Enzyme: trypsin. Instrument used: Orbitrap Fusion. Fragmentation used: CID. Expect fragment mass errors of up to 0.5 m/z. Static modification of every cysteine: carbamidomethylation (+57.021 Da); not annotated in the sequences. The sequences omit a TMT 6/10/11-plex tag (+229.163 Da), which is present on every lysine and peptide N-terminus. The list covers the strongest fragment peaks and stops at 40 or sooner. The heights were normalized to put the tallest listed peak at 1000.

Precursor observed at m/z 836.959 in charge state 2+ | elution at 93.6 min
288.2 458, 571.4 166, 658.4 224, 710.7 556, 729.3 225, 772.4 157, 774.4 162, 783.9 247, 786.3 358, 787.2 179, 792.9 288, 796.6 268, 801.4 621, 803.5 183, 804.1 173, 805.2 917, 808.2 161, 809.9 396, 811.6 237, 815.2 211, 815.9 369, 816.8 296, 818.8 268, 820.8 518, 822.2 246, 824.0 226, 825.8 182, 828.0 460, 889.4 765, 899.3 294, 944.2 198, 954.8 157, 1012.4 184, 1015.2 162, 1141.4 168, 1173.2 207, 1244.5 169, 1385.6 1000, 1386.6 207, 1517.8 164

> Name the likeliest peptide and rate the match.
AQASAAGILEEDLR (confidence 0.99)

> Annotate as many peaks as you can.
288.2 y2+, 658.4 b5+, 729.3 b6+, 774.4 y6+, 786.3 b7+, 787.2 b7+ M+1, 828.0 parent-H2O++, 899.3 b8+, 944.2 y8+, 1012.4 b9+, 1141.4 b10+, 1244.5 y12+, 1385.6 b12+, 1386.6 b12+ M+1